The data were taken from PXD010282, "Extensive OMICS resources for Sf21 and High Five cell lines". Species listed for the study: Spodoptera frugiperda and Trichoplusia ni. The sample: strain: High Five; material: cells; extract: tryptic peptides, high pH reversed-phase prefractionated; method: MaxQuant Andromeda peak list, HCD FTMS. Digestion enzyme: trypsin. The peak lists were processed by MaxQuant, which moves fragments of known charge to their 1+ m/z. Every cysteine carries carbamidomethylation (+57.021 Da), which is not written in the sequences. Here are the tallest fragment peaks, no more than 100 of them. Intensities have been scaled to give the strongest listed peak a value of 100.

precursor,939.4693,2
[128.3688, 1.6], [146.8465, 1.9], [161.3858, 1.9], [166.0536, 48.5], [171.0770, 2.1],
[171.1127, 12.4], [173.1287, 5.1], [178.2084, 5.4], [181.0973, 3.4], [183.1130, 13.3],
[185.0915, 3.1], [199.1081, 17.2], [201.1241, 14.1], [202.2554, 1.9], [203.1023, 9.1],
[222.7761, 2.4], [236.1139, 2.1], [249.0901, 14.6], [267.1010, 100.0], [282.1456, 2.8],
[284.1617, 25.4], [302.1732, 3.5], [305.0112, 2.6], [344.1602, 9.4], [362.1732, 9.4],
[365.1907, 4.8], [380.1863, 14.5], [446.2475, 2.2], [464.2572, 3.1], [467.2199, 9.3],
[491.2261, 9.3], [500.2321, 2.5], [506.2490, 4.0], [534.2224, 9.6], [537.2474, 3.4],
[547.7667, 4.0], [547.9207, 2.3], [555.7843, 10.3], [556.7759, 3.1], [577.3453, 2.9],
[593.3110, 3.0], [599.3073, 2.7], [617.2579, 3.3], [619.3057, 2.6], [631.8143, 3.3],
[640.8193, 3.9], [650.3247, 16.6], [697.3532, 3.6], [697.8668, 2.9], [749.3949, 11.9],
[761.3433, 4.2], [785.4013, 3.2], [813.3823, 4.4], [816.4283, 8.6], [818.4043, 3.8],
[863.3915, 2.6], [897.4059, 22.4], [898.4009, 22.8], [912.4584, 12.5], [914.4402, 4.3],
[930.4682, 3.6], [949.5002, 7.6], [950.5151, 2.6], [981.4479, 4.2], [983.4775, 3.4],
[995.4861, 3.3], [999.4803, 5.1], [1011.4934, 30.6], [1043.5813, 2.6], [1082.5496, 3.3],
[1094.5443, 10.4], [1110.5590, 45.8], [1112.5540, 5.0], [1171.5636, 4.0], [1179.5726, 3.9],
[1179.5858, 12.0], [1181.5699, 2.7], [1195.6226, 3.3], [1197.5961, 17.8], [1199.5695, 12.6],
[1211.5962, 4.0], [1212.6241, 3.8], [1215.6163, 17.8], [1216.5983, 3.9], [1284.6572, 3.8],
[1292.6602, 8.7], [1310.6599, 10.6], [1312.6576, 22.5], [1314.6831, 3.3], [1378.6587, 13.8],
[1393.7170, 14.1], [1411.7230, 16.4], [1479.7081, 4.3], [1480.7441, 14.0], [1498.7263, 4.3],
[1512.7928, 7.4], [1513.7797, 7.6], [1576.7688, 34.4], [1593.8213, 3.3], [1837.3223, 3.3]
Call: LSTPTYGDLNHLVSLTM[Oxidation]
Confidence: 99%
Next best: none found
Modifications: oxidation on M17 | Chemical formula: C82H132N20O28S | Calculated monoisotopic mass: 1876.9241 Da | Explained intensity: 56% | Backbone bonds with an ion: 13 of 16 | Observed mass: 1876.924 Da | Specificity: one end was not made by the enzyme
Labelled peaks: 166.05 = y1 | 171.11 = int TP-CO | 173.13 = a2 | 181.10 = int TP-H2O | 183.11 = b2-H2O | 199.11 = int TP | 201.12 = b2 | 203.10 = y2-CH4SO | 249.09 = y2-H2O | 267.10 = y2 | 284.16 = b3-H2O | 302.17 = b3 | 362.17 = y3-H2O | 365.19 = int LNH | 380.19 = y3 | 467.22 = y4 | 534.22 = int PTYGD | 599.31 = y11-H2O(2+) | 697.35 = b13-H2O(2+) | 816.43 = y7 | 912.46 = y8-H2O | 930.47 = y8 | 1181.57 = b11-H2O | 1197.60 = y11-H2O | 1199.57 = b11 | 1215.62 = y11 | 1284.66 = a12 | 1312.66 = b12 | 1378.66 = y12 | 1393.72 = b13-H2O | 1411.72 = b13 | 1479.71 = y13 | 1480.74 = b14-H2O | 1576.77 = y14 | 1593.82 = b15-H2O